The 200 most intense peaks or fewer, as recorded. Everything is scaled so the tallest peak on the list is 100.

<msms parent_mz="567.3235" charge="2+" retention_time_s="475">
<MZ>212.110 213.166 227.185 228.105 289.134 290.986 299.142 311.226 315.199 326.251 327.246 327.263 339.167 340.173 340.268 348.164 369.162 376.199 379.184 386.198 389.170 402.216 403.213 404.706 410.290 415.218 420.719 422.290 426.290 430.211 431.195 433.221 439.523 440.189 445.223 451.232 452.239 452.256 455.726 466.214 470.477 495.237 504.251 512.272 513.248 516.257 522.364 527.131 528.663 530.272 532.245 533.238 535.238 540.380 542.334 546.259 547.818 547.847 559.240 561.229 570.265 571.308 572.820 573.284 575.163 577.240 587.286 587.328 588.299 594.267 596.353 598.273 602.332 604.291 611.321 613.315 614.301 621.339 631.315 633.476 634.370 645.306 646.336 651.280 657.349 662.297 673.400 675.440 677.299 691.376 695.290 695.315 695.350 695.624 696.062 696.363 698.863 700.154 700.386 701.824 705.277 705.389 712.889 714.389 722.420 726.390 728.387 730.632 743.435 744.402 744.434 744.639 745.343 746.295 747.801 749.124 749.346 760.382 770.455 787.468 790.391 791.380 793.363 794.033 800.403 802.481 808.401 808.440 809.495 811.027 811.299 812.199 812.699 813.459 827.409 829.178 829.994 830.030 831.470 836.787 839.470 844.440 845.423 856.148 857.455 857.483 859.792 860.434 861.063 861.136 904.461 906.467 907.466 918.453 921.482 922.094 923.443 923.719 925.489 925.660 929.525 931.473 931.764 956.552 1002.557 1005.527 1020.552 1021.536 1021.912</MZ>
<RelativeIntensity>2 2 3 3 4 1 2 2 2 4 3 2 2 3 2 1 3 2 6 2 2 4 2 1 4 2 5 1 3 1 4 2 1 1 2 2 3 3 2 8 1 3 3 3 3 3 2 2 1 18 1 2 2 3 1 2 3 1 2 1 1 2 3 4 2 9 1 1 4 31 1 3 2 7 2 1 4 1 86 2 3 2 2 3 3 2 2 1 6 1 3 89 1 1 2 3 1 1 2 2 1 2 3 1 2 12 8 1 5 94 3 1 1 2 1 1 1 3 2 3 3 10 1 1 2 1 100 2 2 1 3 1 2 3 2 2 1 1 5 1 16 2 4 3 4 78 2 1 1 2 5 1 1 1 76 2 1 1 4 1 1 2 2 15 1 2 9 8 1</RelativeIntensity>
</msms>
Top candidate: IVILTQSGM(+15.99)R
Chance of being right: 99%
Other candidates: none close
PTMs: oxidation on M9
Chemical formula: C48H88N14O15S
Theoretical neutral mass: 1132.6274 Da
Precursor error: +4.4 ppm
Cleavages seen: 6 of 9
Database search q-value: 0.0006
Fragment ions: y6²⁺ = 348.16 | y7²⁺ = 404.71 | y8-H2O²⁺ = 452.24 | y4 = 466.21 | b5-H2O = 522.36 | y5-CH4SO = 530.27 | b5 = 540.38 | y5-NH3 = 577.24 | y5 = 594.27 | y6-CH4SO = 631.32 | y6-H2O = 677.30 | y6 = 695.32 | y7-CH4SO = 744.40 | y7-H2O = 790.39 | y7-NH3 = 791.38 | y7 = 808.40 | y8-CH4SO = 857.48 | y8-NH3 = 904.46 | y8 = 921.48 | y9-CH4SO = 956.55 | y9 = 1020.55

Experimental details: The digesting enzyme was trypsin.